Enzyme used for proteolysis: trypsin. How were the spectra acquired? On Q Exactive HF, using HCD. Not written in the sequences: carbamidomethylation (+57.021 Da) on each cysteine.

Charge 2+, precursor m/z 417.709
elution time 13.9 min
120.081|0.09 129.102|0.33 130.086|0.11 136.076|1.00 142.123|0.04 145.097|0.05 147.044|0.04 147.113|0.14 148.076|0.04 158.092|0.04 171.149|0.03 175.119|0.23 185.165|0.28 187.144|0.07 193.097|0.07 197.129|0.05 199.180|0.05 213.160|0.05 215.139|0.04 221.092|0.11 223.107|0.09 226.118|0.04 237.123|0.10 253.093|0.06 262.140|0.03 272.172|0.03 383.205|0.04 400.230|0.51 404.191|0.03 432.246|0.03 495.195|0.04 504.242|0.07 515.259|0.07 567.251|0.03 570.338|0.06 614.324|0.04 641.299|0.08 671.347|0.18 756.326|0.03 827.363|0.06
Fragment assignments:
136.076	imm Y
158.092	y1-NH3
175.119	y1
193.097	a2
221.092	b2
226.118	PQ internal
383.205	y3-NH3
400.230	y3
515.259	y4
614.324	y5
671.347	y6
Matches:
#1 YGVDPQR (very high, 99%)
Elemental formula: C36H55N11O12
Monoisotopic mass: 833.4032 Da
Share of listed intensity explained: 53%
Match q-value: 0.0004
Observed mass: 833.403 Da